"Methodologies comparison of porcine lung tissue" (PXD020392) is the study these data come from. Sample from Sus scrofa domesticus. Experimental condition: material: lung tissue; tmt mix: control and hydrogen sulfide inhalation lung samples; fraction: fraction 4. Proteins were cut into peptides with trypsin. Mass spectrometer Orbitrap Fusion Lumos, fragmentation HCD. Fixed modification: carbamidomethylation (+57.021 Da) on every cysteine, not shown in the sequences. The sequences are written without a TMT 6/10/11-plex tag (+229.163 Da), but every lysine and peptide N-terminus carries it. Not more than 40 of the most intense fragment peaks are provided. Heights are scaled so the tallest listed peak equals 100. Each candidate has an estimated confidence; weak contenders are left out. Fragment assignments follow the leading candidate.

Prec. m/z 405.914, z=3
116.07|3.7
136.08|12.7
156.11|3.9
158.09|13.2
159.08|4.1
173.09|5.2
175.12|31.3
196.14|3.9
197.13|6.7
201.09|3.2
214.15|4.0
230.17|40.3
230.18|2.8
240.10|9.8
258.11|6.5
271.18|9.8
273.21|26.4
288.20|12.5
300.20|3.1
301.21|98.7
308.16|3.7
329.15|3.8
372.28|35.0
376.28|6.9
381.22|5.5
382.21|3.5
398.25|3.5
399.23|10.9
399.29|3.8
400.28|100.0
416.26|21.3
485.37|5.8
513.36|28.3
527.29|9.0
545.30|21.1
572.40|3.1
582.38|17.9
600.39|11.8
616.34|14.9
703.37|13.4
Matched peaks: y1-NH3 158.09 | int. SA 159.08 | int. AE-CO 173.09 | y1 175.12 | int. AE 201.09 | cleaved tag 230.17 | int. EQ-H2O 240.10 | int. EQ 258.11 | y2-NH3 271.18 | a1 273.21 | y2 288.20 | b1 301.21 | int. AEQ 329.15 | a2 372.28 | y3-H2O 398.25 | y3-NH3 399.23 | b2 400.28 | y3 416.26 | a3 485.37 | b3 513.36 | y4-H2O 527.29 | y4 545.30 | a4 572.40 | b4-H2O 582.38 | b4 600.39 | y5 616.34 | y6 703.37
Call: AVLSAEQLR
Conf.: 0.99
Chemical formula: C50[13C]4H95N14[15N]O16 | Bond coverage: 8 of 8 | Order taken from the database: none